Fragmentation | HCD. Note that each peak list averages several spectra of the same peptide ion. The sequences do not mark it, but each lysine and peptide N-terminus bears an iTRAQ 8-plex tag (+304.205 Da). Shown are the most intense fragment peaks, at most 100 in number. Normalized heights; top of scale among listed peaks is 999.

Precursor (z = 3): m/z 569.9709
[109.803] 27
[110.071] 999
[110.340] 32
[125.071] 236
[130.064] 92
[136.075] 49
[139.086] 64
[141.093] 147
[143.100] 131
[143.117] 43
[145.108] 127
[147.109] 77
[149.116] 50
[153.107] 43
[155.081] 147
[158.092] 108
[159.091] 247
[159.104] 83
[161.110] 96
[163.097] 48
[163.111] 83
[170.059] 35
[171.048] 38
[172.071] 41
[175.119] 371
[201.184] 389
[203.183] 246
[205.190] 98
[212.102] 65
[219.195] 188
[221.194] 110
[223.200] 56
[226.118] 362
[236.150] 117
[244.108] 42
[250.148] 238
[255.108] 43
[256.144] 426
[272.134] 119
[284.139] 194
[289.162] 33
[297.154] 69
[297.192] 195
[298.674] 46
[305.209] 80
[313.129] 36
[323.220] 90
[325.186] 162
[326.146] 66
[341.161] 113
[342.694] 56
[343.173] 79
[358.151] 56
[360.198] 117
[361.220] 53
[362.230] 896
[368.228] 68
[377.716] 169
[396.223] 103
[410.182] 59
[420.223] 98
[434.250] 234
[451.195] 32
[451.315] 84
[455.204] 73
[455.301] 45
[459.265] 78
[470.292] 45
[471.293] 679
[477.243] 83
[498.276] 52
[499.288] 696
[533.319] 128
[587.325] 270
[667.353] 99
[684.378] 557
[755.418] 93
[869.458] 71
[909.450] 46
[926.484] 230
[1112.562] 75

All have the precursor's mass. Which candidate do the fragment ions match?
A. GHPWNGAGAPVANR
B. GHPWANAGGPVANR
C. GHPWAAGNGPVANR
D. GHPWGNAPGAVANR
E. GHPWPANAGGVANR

D

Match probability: 0.99
Assignments:
- 110.071: immonium H
- 155.081: PG internal
- 158.092: y1-NH3
- 159.091: immonium W
- 172.071: GN internal
- 175.119: y1
- 226.118: APG internal
- 244.108: WG internal
- 250.148: b2^2
- 256.144: PW-CO internal
- 272.134: y2-NH3
- 284.139: PW internal
- 289.162: y2
- 297.154: APGA internal
- 298.674: b3^2
- 305.209: whole tag
- 325.186: PGAV internal
- 341.161: PWG internal
- 342.694: y7^2
- 343.173: y3-NH3
- 358.151: WGN internal
- 360.198: y3
- 362.230: b1
- 396.223: PGAVA internal
- 420.223: b5^2
- 455.204: PWGN internal
- 459.265: y4
- 471.293: a2
- 477.243: b6^2
- 499.288: b2
- 587.325: y6
- 667.353: y7-NH3
- 684.378: y7
- 755.418: y8
- 869.458: y9
- 909.450: y10-NH3
- 926.484: y10
- 1112.562: y11